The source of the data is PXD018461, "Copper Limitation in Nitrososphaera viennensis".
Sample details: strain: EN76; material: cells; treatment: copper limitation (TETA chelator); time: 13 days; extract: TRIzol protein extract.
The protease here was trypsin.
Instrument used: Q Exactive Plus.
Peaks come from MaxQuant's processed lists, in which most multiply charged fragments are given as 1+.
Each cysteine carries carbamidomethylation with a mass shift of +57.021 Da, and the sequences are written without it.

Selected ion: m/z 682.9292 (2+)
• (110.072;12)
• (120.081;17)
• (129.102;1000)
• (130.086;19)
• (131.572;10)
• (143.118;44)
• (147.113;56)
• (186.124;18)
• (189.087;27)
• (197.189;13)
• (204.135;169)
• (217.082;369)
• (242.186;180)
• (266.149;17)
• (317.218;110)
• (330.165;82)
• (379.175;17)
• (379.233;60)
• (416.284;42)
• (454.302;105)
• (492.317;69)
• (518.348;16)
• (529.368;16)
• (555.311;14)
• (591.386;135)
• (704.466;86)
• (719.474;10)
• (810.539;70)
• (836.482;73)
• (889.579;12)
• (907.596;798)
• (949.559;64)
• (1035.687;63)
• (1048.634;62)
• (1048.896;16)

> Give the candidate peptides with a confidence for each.
SEIKPPAIIVIGK
Confidence: 99%

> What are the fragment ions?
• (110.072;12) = ?
• (120.081;17) = ?
• (129.102;1000) = y1-18
• (130.086;19) = y1-17
• (131.572;10) = ?
• (143.118;44) = ?
• (147.113;56) = y1
• (186.124;18) = y2-18
• (189.087;27) = a2
• (197.189;13) = ?
• (204.135;169) = y2
• (217.082;369) = b2
• (242.186;180) = int(IK)
• (266.149;17) = int(PPA)
• (317.218;110) = y3
• (330.165;82) = b3
• (379.175;17) = ?
• (379.233;60) = int(PPAI)
• (416.284;42) = y4
• (454.302;105) = y9^2
• (492.317;69) = int(PPAII)
• (518.348;16) = y10^2
• (529.368;16) = y5
• (555.311;14) = b5
• (591.386;135) = int(PPAIIV)
• (704.466;86) = ?
• (719.474;10) = ?
• (810.539;70) = y8
• (836.482;73) = b8
• (889.579;12) = ?
• (907.596;798) = y9
• (949.559;64) = b9
• (1035.687;63) = y10
• (1048.634;62) = b10
• (1048.896;16) = ?